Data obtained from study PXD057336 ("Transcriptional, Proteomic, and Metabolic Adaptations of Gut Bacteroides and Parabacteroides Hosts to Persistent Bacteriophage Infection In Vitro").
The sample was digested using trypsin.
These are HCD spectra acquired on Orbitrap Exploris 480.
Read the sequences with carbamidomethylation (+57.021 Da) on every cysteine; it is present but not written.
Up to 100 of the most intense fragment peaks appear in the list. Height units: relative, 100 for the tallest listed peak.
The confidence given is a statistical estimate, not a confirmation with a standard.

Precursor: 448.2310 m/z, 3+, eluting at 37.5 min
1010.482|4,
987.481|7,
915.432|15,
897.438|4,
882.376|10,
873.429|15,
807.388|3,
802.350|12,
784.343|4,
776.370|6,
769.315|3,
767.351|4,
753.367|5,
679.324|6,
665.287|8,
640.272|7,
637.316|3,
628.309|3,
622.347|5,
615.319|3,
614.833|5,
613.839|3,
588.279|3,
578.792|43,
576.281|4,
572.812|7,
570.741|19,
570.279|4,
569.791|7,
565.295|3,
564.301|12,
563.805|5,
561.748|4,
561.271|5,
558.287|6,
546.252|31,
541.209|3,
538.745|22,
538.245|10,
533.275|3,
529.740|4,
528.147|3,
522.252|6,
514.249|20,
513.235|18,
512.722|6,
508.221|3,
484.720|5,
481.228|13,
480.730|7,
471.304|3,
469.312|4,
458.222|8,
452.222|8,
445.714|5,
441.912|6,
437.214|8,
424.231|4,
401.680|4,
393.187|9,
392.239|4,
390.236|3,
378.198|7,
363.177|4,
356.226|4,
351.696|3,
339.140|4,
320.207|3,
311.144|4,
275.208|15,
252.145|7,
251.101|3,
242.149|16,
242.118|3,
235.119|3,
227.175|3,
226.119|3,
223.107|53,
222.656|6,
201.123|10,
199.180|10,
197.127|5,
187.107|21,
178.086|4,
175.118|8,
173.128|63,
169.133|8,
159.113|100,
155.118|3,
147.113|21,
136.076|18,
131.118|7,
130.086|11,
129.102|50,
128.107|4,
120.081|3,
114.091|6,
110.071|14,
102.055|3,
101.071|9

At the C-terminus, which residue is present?
K = lysine.

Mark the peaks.
147.113 -> y1 | 275.208 -> y2 | 390.236 -> y3 | 665.287 -> y5 | 802.350 -> y6 | 401.680 -> y6²⁺ | 915.432 -> y7 | 458.222 -> y7²⁺ | 522.252 -> y8²⁺ | 578.792 -> y9²⁺ | 187.107 -> b2 | 129.102 -> y1-H2O | 130.086 -> y1-NH3 | 784.343 -> y6-H2O | 569.791 -> y9-H2O²⁺ | 570.279 -> y9-NH3²⁺ | 159.113 -> a2 | 528.147 -> internal HCDD | 101.071 -> Q immonium | 110.071 -> H immonium

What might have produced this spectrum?
SVLQLHCDDKK, 99%

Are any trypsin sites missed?
Uncut after K10; total 1.

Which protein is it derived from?
NAD kinase (ppnK, A0A6N2XGB6, Bacteroides intestinalis), residues 126 to 136; it is shared, with other genes numbering 1.

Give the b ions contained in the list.
b2.